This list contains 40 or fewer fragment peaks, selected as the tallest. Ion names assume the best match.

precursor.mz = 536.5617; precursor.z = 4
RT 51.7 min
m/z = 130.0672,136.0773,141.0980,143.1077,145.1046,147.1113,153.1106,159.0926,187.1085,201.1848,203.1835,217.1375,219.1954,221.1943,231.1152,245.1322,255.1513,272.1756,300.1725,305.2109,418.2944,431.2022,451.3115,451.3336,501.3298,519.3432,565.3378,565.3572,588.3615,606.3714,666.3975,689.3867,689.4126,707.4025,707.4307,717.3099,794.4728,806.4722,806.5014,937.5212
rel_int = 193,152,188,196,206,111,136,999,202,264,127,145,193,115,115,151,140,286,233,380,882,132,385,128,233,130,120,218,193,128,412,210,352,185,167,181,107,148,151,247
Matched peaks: 451.3115 [y1 +K[iTRAQ8plex]], 565.3572 [y2 +N], 666.3975 [y3 +T], 794.4728 [y4 +Q], 418.2944 [b1 +[iTRAQ8plex]-L], 519.3432 [b2 +T], 606.3714 [b3 +S], 707.4307 [b4 +T], 806.5014 [b5 +V], 937.5212 [b6 +M], 501.3298 [b2-18], 588.3615 [b3-18], 689.4126 [b4-18], 217.1375 [internal-ML-28], 231.1152 [internal-VM], 245.1322 [internal-ML], 159.0926 [immonium W], 305.2109 [whole tag]
Peptide: [iTRAQ8plex]-LTSTVMLWLQTNK[iTRAQ8plex], probability 0.99
Calculated mass: 2142.2332 Da
Error: -7.2 ppm
Bonds covered: 10 of 12
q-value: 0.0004
Source protein: F-actin-capping protein subunit beta (CAPZB, A0ABI7ZEQ1)
Measured neutral mass: 2142.218 Da
Residues the ladder does not order: L7-L9

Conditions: Origin (species): Felis catus. Sample details: time: 7 days post-infection. Enzyme used for proteolysis: trypsin. The instrument was TripleTOF 5600.